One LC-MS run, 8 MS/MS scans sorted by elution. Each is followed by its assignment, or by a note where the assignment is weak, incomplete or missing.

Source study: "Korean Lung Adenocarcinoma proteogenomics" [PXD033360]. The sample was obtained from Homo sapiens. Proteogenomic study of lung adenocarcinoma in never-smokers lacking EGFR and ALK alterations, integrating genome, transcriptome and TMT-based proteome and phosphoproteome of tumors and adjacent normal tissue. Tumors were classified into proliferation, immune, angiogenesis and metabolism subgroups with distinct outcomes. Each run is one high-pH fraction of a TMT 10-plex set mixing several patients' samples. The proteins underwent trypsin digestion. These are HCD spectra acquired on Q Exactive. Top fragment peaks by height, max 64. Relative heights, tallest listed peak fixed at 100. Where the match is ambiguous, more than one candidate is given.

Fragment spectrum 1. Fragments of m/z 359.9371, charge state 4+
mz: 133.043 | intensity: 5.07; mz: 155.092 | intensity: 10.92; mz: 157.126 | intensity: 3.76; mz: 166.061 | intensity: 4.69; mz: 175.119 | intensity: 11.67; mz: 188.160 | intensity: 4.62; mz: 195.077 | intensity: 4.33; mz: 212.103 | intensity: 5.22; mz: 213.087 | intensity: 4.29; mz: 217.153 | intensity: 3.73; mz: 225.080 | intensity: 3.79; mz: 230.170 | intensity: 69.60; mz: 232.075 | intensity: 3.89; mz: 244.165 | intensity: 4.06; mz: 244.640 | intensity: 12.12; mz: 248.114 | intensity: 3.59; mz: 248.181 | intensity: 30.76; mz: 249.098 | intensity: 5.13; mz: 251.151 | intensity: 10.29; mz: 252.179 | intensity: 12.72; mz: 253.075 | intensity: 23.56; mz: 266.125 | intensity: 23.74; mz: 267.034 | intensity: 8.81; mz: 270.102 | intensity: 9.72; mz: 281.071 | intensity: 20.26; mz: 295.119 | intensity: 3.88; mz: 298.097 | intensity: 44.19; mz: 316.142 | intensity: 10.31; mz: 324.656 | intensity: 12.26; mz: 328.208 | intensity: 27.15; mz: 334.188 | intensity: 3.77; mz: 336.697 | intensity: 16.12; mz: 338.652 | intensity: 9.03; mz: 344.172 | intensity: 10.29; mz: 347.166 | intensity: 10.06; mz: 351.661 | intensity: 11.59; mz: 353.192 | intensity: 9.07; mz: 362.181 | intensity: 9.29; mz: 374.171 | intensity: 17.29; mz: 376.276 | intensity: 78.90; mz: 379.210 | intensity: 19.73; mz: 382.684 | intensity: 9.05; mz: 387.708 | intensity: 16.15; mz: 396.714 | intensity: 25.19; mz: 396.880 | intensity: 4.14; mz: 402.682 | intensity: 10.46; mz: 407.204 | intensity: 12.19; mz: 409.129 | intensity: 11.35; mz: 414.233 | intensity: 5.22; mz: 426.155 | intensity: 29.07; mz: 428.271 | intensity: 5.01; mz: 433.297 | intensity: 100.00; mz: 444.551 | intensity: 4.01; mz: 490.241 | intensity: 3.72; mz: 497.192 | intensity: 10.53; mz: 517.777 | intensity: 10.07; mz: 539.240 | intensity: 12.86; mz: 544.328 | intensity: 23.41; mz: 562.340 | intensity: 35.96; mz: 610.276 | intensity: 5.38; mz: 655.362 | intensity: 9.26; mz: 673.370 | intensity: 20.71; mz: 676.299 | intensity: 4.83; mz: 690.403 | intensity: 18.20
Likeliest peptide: AC(+57.02)HQLHQEGK(+229.16) (prob. 99%)
Calculated mass: 1435.7193 Da
Cleavages seen: 7 of 9
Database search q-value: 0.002
Marked peaks: imm. C(cam) at 133.043, y2^2+ at 217.153, whole tag at 230.170, b2 at 232.075, b4^2+ at 249.098, y4-H2O^2+ at 336.697, b6^2+ at 374.171, y1 at 376.276, int HQL at 379.210, y5^2+ at 414.233, int C(+57.02)HQ at 426.155, y2 at 433.297, b4 at 497.192, int C(+57.02)HQL at 539.240, y3-H2O at 544.328, y3 at 562.340, b5 at 610.276, y4-NH3 at 673.370, y4 at 690.403

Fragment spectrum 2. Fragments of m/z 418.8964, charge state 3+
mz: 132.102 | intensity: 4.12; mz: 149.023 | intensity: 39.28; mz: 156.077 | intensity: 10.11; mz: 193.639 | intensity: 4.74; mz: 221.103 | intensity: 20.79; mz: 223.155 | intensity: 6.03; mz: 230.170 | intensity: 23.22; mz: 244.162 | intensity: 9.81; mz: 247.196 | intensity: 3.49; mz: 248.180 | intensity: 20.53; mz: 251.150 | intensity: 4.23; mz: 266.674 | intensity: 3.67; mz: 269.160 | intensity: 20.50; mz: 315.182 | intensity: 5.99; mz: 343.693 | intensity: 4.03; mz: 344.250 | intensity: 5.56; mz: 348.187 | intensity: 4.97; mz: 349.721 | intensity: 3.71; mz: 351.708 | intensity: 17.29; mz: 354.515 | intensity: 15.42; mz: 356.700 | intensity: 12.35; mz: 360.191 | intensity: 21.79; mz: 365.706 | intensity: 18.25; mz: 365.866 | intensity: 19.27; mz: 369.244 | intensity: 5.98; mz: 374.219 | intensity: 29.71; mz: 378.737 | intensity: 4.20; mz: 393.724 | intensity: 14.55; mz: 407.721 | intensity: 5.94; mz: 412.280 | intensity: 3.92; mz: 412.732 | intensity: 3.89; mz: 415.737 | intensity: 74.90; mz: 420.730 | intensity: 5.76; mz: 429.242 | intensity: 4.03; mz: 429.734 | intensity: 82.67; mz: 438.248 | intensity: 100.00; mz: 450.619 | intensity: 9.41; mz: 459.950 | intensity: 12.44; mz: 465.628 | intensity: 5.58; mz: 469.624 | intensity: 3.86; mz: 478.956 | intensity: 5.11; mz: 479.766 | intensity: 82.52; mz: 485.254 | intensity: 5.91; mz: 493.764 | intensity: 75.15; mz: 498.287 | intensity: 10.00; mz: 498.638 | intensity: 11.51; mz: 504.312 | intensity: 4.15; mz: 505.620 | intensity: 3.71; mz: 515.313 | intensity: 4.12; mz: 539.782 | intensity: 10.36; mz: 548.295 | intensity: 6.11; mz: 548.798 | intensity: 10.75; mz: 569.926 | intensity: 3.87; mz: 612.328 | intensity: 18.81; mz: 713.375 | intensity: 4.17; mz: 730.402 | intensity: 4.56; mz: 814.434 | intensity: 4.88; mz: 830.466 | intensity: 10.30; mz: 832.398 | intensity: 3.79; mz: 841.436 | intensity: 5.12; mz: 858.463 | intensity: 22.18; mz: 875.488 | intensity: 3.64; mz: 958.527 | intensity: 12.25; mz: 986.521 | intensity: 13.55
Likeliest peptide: (+229.16)-RENTQQHI (prob. 99%)
Calculated mass: 1253.6679 Da
Cleavages seen: 7 of 7
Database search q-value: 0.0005
Species: Homo sapiens
Marked peaks: y1 at 132.102, b1^2+ at 193.639, whole tag at 230.170, y2-H2O at 251.150, y2 at 269.160, b3^2+ at 315.182, b4-H2O^2+ at 356.700, b4^2+ at 365.706, b5-H2O^2+ at 420.730, b5^2+ at 429.734, b6-NH3^2+ at 485.254, b6^2+ at 493.764, b2-NH3 at 498.287, b2 at 515.313, b3-NH3 at 612.328, b4-NH3 at 713.375, b4 at 730.402, a5 at 830.466, b5-NH3 at 841.436, b5 at 858.463, a6 at 958.527, b6 at 986.521

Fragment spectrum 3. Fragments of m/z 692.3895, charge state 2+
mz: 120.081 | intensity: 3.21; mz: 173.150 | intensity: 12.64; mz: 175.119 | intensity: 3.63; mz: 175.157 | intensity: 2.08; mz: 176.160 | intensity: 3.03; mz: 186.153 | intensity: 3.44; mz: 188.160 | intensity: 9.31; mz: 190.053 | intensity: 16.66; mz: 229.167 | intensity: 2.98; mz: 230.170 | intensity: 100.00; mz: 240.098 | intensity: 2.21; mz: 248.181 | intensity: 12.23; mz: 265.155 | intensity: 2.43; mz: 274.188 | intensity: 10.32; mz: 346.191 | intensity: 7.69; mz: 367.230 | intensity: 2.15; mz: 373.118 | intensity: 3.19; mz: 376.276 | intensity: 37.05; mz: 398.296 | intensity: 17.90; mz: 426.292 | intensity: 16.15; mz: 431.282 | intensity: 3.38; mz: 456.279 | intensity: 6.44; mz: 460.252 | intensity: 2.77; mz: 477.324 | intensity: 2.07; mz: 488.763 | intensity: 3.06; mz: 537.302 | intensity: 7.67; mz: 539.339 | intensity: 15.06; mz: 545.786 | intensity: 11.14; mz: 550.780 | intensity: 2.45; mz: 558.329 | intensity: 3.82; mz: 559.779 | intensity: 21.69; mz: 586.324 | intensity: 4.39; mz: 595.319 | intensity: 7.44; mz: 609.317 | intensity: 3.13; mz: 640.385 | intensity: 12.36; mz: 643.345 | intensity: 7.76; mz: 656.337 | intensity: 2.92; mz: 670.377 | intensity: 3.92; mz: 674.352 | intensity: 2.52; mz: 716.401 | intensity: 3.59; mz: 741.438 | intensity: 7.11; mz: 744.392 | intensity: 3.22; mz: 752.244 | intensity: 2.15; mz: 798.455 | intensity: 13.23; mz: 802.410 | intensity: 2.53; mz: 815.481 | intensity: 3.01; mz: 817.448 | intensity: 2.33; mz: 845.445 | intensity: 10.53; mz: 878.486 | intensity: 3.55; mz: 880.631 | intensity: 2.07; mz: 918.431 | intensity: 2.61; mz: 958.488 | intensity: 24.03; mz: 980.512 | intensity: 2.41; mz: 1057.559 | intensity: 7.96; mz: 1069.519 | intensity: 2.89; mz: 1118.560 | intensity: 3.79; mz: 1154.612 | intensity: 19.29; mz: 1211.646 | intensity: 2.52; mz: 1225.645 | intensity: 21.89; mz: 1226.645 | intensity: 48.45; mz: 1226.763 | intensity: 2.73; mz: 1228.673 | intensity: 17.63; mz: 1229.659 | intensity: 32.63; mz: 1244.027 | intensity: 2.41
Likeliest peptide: (+229.16)-PVC(+57.02)GTTYK(+229.16) (prob. 99%)
Calculated mass: 1382.7634 Da
Cleavages seen: 7 of 7
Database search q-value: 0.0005
Species: Homo sapiens
Marked peaks: whole tag at 230.170, y1 at 376.276, a2 at 398.296, b2 at 426.292, y2 at 539.339, a3 at 558.329, b3 at 586.324, y3 at 640.385, b4 at 643.345, a5 at 716.401, y4 at 741.438, b5 at 744.392, y5 at 798.455, a6 at 817.448, b6 at 845.445, y6 at 958.488, y7 at 1057.559

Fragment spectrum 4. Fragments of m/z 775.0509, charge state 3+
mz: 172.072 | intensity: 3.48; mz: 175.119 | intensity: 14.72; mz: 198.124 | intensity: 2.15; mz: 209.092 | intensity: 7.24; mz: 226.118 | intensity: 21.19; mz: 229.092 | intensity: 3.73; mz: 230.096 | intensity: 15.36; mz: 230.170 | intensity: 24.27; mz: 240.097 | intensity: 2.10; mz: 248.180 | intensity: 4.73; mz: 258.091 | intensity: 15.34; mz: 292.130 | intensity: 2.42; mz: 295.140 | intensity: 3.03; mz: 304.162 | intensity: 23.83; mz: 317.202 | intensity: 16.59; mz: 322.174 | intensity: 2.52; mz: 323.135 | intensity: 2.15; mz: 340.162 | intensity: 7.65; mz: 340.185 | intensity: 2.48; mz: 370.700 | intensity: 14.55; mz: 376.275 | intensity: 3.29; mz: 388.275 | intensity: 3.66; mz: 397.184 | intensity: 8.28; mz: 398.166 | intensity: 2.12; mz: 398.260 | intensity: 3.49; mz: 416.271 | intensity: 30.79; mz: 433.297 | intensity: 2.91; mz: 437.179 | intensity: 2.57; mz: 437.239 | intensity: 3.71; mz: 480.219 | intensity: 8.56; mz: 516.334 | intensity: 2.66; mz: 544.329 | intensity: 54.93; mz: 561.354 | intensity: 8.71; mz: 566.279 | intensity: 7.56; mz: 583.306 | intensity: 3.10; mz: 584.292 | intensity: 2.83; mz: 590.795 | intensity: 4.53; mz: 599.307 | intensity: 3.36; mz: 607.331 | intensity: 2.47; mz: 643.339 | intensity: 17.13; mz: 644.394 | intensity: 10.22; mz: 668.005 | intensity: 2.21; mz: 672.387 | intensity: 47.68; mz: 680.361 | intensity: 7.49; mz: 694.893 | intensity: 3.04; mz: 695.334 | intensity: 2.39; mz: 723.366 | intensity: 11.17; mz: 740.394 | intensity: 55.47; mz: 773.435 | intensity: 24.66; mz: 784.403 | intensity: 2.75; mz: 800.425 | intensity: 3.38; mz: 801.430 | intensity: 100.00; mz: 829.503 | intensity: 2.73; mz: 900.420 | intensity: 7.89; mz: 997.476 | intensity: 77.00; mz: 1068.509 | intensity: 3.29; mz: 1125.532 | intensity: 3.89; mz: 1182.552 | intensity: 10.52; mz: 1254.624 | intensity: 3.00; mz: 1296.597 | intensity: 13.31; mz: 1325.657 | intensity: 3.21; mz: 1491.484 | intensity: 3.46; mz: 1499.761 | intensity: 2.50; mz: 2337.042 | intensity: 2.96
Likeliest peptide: (+229.16)-SVQQEPQNGGAPC(+57.02)PPLEER picked at isotope +1 (prob. 99%)
Calculated mass: 2321.1273 Da
Cleavages seen: 15 of 18
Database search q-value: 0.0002
Species: Homo sapiens
Marked peaks: int NG at 172.072, y1 at 175.119, int PQ-CO at 198.124, int PQ at 226.118, int NGG at 229.092, int PC(+57.02)-CO at 230.096, whole tag at 230.170, int PC(+57.02) at 258.091, y2 at 304.162, b1 at 317.202, y5^2+ at 322.174, int PQN at 340.162, int PLE at 340.185, y6^2+ at 370.700, a2 at 388.275, int PQNG at 397.184, b2-H2O at 398.260, b2 at 416.271, int PPLE at 437.239, a3 at 516.334, b3 at 544.329, int PPLEE at 566.279, y5 at 643.339, a4 at 644.394, b4 at 672.387, y6-NH3 at 723.366, y6 at 740.394, a5 at 773.435, b5-NH3 at 784.403, b5 at 801.430, y7 at 900.420, y8 at 997.476, y9 at 1068.509, y10 at 1125.532, y11 at 1182.552, b10 at 1254.624, y12 at 1296.597, b11 at 1325.657

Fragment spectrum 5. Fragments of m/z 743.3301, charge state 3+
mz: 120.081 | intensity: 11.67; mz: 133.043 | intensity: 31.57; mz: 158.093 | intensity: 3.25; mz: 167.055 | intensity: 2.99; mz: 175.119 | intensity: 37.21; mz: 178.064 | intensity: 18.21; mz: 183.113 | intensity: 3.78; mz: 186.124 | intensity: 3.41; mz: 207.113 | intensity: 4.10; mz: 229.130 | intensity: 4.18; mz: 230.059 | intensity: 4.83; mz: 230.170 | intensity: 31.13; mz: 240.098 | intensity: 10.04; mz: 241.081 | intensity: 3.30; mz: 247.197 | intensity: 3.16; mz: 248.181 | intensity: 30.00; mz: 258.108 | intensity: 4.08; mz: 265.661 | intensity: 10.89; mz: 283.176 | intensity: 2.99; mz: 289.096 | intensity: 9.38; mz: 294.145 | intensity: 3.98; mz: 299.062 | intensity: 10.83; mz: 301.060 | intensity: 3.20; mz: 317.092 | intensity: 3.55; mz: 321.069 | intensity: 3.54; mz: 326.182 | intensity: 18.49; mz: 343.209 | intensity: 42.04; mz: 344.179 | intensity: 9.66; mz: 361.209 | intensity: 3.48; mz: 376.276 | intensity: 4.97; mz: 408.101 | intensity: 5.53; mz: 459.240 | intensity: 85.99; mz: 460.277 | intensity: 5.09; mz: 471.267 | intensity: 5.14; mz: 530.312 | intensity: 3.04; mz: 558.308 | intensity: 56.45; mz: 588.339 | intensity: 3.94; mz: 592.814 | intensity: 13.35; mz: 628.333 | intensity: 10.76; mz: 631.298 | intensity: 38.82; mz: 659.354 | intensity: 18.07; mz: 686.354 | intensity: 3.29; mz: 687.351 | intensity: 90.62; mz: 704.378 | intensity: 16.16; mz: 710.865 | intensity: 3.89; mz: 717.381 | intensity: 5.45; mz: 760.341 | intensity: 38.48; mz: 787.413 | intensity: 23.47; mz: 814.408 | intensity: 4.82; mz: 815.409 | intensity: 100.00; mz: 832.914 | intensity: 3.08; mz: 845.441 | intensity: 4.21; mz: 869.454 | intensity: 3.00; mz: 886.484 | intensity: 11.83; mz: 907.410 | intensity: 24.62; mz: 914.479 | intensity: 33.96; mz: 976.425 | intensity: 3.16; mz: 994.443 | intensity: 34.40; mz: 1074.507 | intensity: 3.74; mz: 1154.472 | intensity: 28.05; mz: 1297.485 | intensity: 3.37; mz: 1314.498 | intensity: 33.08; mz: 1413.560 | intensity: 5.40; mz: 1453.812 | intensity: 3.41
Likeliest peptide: (+229.16)-NN(+0.98)VEQVC(+57.02)C(+57.02)SFEC(+57.02)QPAR (prob. 60%); else (+229.16)-N(+0.98)NVEQVC(+57.02)C(+57.02)SFEC(+57.02)QPAR (prob. 40%)
The doubt is over which residue is modified.
Species: Homo sapiens
Marked peaks for the leading candidate: imm. F at 120.081, imm. C(cam) at 133.043, y1-NH3 at 158.093, y1 at 175.119, y2-NH3 at 229.130, whole tag at 230.170, int EQ-H2O at 240.098, int EQ at 258.108, int C(+57.02)Q at 289.096, int C(+57.02)C(+57.02) at 321.069, y3-NH3 at 326.182, y3 at 343.209, int C(+57.02)C(+57.02)S at 408.101, b2 at 459.240, y4 at 471.267, a3 at 530.312, b3 at 558.308, y5 at 631.298, a4 at 659.354, b4 at 687.351, y6 at 760.341, a5 at 787.413, b5 at 815.409, a6 at 886.484, y7 at 907.410, b6 at 914.479, y8-H2O at 976.425, y8 at 994.443, b7 at 1074.507, y9 at 1154.472, y10-NH3 at 1297.485, y10 at 1314.498, y11 at 1413.560

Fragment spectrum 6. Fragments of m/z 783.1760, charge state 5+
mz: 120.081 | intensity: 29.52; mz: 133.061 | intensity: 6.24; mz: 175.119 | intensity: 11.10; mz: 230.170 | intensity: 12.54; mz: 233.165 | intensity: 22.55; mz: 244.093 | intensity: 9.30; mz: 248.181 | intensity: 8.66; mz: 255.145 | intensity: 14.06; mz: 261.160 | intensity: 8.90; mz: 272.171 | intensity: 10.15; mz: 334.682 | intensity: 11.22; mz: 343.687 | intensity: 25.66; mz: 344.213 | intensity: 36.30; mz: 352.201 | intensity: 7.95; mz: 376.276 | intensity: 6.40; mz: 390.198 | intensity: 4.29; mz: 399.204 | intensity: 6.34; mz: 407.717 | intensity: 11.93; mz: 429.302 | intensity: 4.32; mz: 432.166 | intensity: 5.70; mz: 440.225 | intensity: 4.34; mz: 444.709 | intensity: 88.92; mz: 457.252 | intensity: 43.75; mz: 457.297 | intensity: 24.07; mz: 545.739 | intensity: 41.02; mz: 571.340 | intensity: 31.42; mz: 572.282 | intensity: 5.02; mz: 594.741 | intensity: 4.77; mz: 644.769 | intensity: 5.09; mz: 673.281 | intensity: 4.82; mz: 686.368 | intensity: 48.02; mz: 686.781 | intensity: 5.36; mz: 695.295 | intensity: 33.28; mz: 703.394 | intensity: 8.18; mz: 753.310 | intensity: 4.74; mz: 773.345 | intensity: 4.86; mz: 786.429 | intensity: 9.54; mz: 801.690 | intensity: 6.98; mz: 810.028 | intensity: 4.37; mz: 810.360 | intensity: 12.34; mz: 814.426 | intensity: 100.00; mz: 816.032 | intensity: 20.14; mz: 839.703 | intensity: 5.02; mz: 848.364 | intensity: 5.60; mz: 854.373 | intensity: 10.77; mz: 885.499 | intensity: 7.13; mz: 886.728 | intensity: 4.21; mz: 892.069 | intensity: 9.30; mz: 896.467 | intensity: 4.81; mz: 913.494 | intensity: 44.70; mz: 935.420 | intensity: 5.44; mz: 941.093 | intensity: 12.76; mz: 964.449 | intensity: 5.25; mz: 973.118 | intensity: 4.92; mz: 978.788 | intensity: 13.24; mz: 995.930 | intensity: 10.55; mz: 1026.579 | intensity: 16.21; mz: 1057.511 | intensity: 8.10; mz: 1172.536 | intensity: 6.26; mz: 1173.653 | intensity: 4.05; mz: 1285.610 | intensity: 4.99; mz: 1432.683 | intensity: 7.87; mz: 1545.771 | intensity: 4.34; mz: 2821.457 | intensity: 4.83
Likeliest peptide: (+229.16)-NLNDQVLFIDQGNRPLFEDM(+15.99)TDSDC(+57.02)RDNAPR picked at isotope +1 (prob. 75%); else (+229.16)-NLNDQVLFIDQGNRP(+15.99)LFEDMTDSDC(+57.02)RDNAPR picked at isotope +1 (prob. 10%)
The doubt is over which residue is modified.
Species: Homo sapiens
Marked peaks for the leading candidate: imm. F at 120.081, y1 at 175.119, whole tag at 230.170, int LF-CO at 233.165, int DQ at 244.093, y2-NH3 at 255.145, int LF at 261.160, y2 at 272.171, b1 at 344.213, a2 at 429.302, int DC(+57.02)R at 432.166, y4-NH3 at 440.225, y7^2+ at 444.709, y4 at 457.252, b2 at 457.297, y9^2+ at 545.739, b3 at 571.340, y5 at 572.282, y10-NH3^2+ at 594.741, y11-H2O^2+ at 644.769, b4 at 686.368, a5 at 786.429, b5 at 814.426, a6 at 885.499, b6-NH3 at 896.467, b6 at 913.494, b7 at 1026.579, b8 at 1173.653

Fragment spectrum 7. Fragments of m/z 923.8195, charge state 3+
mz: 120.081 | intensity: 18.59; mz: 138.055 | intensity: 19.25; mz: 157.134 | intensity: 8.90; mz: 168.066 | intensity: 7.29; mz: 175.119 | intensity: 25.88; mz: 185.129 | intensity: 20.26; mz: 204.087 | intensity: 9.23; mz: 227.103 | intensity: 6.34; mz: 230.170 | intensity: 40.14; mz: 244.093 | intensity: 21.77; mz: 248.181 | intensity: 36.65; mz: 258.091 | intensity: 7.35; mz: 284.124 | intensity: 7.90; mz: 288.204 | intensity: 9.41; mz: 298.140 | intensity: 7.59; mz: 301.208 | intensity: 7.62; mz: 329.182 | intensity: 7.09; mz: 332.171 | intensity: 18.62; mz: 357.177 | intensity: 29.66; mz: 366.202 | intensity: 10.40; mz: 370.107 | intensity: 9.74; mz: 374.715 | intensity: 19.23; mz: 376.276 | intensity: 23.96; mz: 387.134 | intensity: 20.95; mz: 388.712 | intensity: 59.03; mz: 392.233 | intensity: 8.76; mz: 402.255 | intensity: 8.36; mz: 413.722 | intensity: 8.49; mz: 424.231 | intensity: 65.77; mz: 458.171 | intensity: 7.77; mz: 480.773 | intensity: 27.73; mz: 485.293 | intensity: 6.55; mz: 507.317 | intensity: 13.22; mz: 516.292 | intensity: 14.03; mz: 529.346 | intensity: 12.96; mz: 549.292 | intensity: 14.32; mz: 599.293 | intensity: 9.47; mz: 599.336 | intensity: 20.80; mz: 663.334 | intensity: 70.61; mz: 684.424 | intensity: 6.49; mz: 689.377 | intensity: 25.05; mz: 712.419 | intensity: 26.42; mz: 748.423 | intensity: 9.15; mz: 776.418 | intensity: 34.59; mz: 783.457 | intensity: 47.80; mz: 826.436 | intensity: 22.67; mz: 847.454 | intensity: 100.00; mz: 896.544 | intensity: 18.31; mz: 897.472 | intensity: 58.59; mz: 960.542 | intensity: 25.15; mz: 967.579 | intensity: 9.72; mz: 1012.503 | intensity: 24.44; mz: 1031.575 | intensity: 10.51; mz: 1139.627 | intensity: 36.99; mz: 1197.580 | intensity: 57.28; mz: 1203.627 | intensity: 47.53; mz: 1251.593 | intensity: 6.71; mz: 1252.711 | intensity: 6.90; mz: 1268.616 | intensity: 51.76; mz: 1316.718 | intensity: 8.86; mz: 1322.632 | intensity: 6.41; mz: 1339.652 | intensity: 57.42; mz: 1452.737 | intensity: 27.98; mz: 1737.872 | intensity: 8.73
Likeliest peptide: (+229.16)-ATM(+15.99)NLALAGDILAAGQDAHC(+57.02)QLLR picked at isotope +1 (prob. 99%)
Calculated mass: 2767.4312 Da
Cleavages seen: 20 of 23
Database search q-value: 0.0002
Species: Homo sapiens
Marked peaks: int LA-CO at 157.134, y1 at 175.119, int LA at 185.129, whole tag at 230.170, int QD at 244.093, y2 at 288.204, b1 at 301.208, int LAGD at 357.177, b2 at 402.255, y6^2+ at 413.722, b3-CH4SO at 485.293, y4 at 529.346, b3 at 549.292, y10^2+ at 599.293, b4-CH4SO at 599.336, b4 at 663.334, y5 at 689.377, b5-CH4SO at 712.419, a5 at 748.423, b5 at 776.418, b6-CH4SO at 783.457, y6 at 826.436, b6 at 847.454, b7-CH4SO at 896.544, y7 at 897.472, b7 at 960.542, b8-CH4SO at 967.579, y8 at 1012.503, b8 at 1031.575, b10-CH4SO at 1139.627, y10 at 1197.580, b10 at 1203.627, y11-NH3 at 1251.593, b11-CH4SO at 1252.711, y11 at 1268.616, b11 at 1316.718, y12-NH3 at 1322.632, y12 at 1339.652, y13 at 1452.737, y16 at 1737.872

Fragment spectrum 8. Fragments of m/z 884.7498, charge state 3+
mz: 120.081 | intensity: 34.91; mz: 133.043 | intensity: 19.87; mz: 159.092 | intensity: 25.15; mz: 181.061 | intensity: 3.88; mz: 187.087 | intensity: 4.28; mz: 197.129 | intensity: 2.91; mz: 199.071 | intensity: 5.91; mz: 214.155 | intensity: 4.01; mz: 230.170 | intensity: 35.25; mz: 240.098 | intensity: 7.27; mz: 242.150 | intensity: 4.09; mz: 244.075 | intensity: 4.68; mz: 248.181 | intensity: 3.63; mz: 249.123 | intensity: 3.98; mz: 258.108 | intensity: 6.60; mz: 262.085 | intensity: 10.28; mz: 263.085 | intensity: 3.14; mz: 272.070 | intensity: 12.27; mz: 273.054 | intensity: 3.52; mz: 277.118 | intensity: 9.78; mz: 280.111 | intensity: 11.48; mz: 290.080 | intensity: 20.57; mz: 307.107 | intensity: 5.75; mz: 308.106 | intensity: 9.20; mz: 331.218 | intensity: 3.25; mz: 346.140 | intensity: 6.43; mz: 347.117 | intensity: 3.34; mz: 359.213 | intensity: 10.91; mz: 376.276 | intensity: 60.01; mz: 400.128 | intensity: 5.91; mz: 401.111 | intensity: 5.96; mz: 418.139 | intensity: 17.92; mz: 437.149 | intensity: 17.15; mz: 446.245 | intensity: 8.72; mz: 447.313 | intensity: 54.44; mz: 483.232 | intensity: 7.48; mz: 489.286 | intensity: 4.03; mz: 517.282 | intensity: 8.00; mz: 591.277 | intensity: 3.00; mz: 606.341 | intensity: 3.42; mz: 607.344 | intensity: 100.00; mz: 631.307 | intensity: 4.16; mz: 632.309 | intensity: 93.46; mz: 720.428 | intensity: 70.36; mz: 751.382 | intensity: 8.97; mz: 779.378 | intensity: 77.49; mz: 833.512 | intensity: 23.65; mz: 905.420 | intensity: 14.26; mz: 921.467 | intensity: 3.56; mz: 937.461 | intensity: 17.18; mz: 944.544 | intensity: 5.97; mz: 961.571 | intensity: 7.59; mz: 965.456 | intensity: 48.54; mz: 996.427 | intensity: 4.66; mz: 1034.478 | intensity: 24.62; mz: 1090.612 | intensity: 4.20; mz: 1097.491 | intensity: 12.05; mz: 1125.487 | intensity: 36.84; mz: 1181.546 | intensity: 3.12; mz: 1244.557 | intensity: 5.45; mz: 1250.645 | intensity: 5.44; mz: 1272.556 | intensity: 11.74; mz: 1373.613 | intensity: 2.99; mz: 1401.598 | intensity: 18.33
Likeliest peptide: (+229.16)-ESADFWC(+57.02)FEC(+57.02)EQLLC(+57.02)AK(+229.16) picked at isotope +1 (prob. 99%)
Calculated mass: 2650.2272 Da
Cleavages seen: 16 of 16
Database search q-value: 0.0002
Species: Homo sapiens
Marked peaks: imm. F at 120.081, imm. C(cam) at 133.043, imm. W at 159.092, int QL-CO at 214.155, whole tag at 230.170, int EQ-H2O at 240.098, int QL at 242.150, int FE-CO at 249.123, int EQ at 258.108, int EC(+57.02)-CO at 262.085, int EC(+57.02)-H2O at 272.070, int FE at 277.118, int C(+57.02)F-CO at 280.111, int EC(+57.02) at 290.080, int C(+57.02)F at 308.106, a1 at 331.218, int WC(+57.02) at 347.117, b1 at 359.213, y1 at 376.276, int C(+57.02)EQ-H2O at 400.128, int C(+57.02)EQ at 418.139, int C(+57.02)FE at 437.149, b2 at 446.245, y2 at 447.313, a3 at 489.286, b3 at 517.282, y3 at 607.344, b4 at 632.309, y4 at 720.428, a5 at 751.382, b5 at 779.378, y5 at 833.512, a6 at 937.461, y6-NH3 at 944.544, y6 at 961.571, b6 at 965.456, y7 at 1090.612, a7 at 1097.491, b7 at 1125.487, a8 at 1244.557, y8 at 1250.645, b8 at 1272.556, b9 at 1401.598